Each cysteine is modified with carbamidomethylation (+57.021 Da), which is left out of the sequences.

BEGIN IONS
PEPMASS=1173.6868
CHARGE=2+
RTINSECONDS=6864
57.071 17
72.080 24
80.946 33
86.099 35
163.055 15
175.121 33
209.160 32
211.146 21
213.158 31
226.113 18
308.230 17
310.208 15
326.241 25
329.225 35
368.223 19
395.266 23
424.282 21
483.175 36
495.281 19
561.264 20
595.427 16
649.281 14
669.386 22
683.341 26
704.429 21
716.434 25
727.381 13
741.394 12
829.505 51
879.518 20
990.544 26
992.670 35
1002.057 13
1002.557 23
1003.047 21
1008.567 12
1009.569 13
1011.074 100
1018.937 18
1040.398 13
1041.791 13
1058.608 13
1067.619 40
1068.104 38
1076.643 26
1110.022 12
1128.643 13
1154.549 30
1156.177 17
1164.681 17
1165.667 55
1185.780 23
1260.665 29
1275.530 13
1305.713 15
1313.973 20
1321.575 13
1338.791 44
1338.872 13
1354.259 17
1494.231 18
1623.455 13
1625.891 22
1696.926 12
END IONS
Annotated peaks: [(175.121, "y1 +R"), (716.434, "y6"), (829.505, "y7 +I"), (1128.643, "y10 +EAV"), (1338.791, "y12 +PI"), (1625.891, "y15 +GTE"), (1011.074, "y19^2"), (1067.619, "y20^2 +L"), (213.158, "b2 +VL"), (326.241, "b3 +L"), (879.518, "b9"), (1008.567, "b10 +E"), (1002.057, "y19-H2O^2"), (1002.557, "y19-NH3^2"), (1058.608, "y20-H2O^2"), (308.230, "b3-H2O"), (704.429, "b7-NH3"), (990.544, "b10-H2O"), (1164.681, "precursor-H2O^2"), (395.266, "int(LPIA)"), (72.080, "immonium V"), (86.099, "immonium L/I"), (1009.569, "b10 M+1")]
Proposed sequence: VLLPIANGTEPIEAVITIDVLR (0.90)
PTMs: none; Chemical formula: C107H184N26O32; Calculated monoisotopic mass: 2345.3570 Da; Mass error: +0.9 ppm; Share of listed intensity explained: 42%; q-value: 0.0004; From protein: DJ-1/PfpI domain-containing protein (L484_018673, W9S9W0); Location: 8-29; Neutral mass: 2345.359 Da; Order not shown by the fragments: V1-L2, P4-N7, G8-T9, P11-I12, E13-V15, T17-L21

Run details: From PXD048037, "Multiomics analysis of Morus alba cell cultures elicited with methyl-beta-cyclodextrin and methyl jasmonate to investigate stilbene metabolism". Species: Morus alba. The sample: material: suspension culture cells; extract: total protein, phenol extraction, tryptic digest; time: 72 h. The proteins had been digested by trypsin. Instrument: 6550 iFunnel Q-TOF LC/MS; fragmentation: CID.